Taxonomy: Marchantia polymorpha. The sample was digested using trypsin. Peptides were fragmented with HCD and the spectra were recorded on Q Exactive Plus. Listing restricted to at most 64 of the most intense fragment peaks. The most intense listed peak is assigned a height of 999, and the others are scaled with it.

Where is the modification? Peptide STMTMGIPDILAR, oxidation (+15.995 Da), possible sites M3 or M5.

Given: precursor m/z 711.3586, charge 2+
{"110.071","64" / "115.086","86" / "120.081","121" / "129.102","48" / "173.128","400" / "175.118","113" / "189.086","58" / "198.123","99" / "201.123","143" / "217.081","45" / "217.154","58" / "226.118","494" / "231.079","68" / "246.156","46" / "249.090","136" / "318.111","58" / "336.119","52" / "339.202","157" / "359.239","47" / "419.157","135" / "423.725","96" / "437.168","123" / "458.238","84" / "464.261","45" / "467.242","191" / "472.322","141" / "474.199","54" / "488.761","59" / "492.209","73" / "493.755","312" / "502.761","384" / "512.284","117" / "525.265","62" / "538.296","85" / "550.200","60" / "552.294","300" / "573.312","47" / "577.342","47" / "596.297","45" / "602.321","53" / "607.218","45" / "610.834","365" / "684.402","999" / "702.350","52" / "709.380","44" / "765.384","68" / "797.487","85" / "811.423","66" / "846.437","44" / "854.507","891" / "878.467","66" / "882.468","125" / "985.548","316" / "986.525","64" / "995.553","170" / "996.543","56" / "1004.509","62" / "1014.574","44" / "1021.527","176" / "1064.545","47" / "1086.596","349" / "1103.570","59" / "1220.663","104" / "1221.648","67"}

Ion evidence (b4 at 437.168, y9 at 985.548 and y10 at 1086.596) fits M3, not M5. site: M3 | peptide: STM(+15.99)TMGIPDILAR.

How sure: 99%
Peak labels:
y1 175.118
y2 246.156
y3 359.239
y4 472.322
y6 684.402
y7 797.487
y8 854.507
y9 985.548
y10 1086.596
b2 189.086
b3 336.119
b4 437.168
b3-18 318.111
b4-18 419.157
b5-18 550.200
b6-18 607.218
parent-18^2 702.350